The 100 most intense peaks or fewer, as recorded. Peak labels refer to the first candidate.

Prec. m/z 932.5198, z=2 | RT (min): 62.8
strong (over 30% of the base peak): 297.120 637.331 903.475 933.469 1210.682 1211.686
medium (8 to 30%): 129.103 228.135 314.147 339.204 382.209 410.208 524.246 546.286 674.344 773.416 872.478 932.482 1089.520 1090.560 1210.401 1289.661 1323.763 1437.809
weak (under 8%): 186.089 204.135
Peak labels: [(1210.682, "y11"), (1211.686, "y11 M+1"), (297.120, "b3-NH3"), (637.331, "b6-NH3"), (773.416, "y7"), (314.147, "b3"), (524.246, "b5-NH3"), (1437.809, "y13"), (674.344, "y6"), (339.204, "internal LPQ"), (1323.763, "y12"), (872.478, "y8"), (546.286, "y5"), (129.103, "y1-H2O"), (410.208, "b4-NH3"), (228.135, "internal IN"), (204.135, "y2"), (186.089, "b2")]
Candidate peptides:
#1 QGQINLPQIVVQVQDGK 99%
Mods: none; Elemental formula: C81H138N24O26; Monoisotopic mass: 1863.0214 Da; Precursor error: +1.9 ppm; Backbone bonds with an ion: 10 of 16; From protein: Leu/Ile/Val-binding protein homolog 5 (BruAb2_1129, Q576D4); Species: Brucella abortus; Residues the ladder does not order: Q1-G2, P7-I9, V13-D15, G16-K17

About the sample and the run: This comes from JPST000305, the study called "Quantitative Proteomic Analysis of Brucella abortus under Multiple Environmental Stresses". The sample comes from Brucella abortus. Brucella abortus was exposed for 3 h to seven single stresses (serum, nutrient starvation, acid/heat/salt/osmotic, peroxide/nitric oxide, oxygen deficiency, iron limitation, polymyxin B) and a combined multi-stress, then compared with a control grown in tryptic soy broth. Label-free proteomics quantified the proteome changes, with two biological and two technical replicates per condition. Conditions of this sample: strain: 104-M; material: cells. Digestion: trypsin. Acquired on Q Exactive.